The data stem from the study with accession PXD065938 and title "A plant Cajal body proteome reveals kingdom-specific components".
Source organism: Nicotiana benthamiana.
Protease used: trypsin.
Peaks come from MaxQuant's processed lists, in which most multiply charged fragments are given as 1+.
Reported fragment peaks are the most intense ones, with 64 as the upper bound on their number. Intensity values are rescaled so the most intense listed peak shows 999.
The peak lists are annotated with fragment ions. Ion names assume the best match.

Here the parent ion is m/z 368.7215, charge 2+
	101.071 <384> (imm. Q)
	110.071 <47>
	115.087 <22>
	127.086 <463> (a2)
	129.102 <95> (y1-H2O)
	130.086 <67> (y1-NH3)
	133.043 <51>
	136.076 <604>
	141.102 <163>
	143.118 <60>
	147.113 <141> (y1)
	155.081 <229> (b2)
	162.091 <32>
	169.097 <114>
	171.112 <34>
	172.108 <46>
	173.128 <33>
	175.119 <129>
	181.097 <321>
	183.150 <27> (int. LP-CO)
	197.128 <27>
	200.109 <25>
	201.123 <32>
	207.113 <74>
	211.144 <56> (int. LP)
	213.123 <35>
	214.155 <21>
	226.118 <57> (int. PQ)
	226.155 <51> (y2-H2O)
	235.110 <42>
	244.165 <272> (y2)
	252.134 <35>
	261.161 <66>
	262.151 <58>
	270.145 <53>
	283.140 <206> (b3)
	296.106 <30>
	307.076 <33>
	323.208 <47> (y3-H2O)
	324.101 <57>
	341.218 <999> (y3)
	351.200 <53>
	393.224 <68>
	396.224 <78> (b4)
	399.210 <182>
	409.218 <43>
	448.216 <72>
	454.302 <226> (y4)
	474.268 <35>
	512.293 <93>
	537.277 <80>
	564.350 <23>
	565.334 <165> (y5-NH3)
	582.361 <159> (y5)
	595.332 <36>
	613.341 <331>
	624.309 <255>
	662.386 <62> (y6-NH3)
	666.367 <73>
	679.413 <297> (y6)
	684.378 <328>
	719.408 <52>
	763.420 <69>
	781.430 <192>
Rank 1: GPQLPPK
Estimated confidence: high, 95%
Modified residues: none; Elemental formula: C34H57N9O9; Monoisotopic mass: 735.4279 Da; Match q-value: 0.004; Neutral mass: 735.428 Da